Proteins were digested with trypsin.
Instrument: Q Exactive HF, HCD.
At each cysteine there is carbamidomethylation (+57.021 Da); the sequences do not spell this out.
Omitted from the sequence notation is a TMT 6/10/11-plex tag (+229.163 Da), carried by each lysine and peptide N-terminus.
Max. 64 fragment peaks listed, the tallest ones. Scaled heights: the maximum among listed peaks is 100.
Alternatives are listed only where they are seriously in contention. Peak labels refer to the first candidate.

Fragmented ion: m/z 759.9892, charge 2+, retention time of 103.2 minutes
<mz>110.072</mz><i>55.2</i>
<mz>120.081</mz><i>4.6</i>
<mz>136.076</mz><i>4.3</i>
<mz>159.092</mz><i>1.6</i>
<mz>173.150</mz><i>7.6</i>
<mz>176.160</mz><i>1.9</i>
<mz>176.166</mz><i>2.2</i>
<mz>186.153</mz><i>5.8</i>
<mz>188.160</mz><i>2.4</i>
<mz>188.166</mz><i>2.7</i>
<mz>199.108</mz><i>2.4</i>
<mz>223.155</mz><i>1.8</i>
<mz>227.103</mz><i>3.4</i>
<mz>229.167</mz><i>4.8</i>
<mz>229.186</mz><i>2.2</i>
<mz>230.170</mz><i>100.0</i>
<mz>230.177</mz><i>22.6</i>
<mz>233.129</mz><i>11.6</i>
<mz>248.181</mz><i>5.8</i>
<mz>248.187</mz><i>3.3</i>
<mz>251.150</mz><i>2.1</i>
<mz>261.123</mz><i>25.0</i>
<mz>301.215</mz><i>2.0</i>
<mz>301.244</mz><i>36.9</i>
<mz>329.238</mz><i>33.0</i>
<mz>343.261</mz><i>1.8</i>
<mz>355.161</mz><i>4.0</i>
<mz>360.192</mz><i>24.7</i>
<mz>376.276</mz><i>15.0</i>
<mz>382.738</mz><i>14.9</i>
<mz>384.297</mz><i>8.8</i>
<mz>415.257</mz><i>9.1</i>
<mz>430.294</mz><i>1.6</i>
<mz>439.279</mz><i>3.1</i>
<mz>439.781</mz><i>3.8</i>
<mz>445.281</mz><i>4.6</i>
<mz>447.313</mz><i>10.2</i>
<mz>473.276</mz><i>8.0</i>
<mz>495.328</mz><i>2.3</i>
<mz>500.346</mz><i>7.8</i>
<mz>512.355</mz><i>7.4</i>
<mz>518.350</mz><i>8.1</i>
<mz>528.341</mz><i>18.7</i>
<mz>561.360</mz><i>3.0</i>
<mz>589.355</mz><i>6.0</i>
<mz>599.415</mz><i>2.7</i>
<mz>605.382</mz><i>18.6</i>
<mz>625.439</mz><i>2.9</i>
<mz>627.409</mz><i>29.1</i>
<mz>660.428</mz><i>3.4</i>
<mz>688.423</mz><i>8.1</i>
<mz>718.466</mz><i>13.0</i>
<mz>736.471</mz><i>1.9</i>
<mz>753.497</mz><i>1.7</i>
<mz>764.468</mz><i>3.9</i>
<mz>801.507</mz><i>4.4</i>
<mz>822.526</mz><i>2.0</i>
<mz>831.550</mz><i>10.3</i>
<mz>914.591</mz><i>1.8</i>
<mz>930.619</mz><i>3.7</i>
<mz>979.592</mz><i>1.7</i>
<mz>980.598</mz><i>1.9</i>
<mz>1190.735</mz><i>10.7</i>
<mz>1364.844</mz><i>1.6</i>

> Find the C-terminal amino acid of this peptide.
Lysine, written K.

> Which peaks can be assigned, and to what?
136.076 [imm(Y)], 230.170 [intact tag], 301.244 [a1], 329.238 [b1], 360.192 [int. PYV], 376.276 [y1], 447.313 [y2], 473.276 [int. PYVI], 518.350 [y3], 561.360 [a3], 589.355 [b3], 605.382 [y4], 660.428 [a4], 688.423 [b4], 718.466 [y5], 801.507 [b5], 831.550 [y6], 914.591 [b6], 930.619 [y7], 1190.735 [y9]

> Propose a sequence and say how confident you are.
VPYVIISAAK
Posterior probability: 0.99

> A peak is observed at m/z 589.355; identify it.
The signal at m/z 589.355 corresponds to b3, namely the first 3 residues (VPY), charge 1+.